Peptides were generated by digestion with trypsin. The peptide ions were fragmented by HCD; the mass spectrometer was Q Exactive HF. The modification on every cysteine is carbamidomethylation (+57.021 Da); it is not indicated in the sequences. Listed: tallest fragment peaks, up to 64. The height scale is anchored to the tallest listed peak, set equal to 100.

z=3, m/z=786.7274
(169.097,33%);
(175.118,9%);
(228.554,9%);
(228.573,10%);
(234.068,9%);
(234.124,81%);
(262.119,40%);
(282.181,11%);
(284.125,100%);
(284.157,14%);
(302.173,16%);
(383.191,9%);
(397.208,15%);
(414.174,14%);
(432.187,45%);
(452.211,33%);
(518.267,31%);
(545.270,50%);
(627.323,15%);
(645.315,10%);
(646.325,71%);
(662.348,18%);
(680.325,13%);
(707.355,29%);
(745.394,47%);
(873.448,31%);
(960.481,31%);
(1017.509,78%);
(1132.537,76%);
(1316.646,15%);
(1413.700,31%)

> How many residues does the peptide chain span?
The peptide is 22 residues long.

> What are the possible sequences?
#1 NFSTIVPADPAIDGSQVQNTQR (0.99)

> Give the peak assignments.
169.097 internal PA, 175.118 y1, 234.124 a2, 262.119 b2, 282.181 internal PAI, 284.125 internal PAD, 284.157 internal STI-H2O, 302.173 internal STI, 383.191 internal VPAD, 397.208 internal DPAI, 432.187 b4-H2O, 452.211 internal PADPA, 518.267 y4, 545.270 b5-H2O, 645.315 b6-NH3, 646.325 y5, 662.348 b6, 707.355 y13^2, 745.394 y6, 873.448 y7, 960.481 y8, 1017.509 y9, 1132.537 y10, 1316.646 y12, 1413.700 y13

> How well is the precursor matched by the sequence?
Error in ppm: -0.3 (calculated m/z 786.7277).

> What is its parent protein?
Acetyl-CoA carboxylase (pod-2, H2L0M0), residues 1856 to 1877.

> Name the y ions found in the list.
y1, y4, y5, y6, y7, y8, y9, y10, y12 and y13.